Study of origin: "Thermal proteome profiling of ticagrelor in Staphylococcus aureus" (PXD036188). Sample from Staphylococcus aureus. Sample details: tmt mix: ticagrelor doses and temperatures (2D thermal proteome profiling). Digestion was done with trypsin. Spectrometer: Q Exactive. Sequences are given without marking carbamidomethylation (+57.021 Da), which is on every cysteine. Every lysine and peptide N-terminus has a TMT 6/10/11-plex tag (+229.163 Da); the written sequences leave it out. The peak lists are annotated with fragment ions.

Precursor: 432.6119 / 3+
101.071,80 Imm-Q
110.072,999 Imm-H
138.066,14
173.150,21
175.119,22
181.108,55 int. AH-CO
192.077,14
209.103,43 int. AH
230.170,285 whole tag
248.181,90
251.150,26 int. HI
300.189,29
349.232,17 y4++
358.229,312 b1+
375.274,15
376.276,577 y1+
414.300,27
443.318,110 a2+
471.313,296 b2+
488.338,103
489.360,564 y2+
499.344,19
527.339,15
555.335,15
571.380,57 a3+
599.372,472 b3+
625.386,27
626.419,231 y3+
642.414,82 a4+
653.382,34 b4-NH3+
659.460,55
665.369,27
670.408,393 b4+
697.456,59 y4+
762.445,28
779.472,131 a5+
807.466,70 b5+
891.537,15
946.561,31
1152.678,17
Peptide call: QIQAHIK
Estimated confidence: 0.99
Mods: only the fixed ones | Calculated monoisotopic mass: 1294.8127 Da | Explained intensity: 89% | Cleavages seen: 6 of 6 | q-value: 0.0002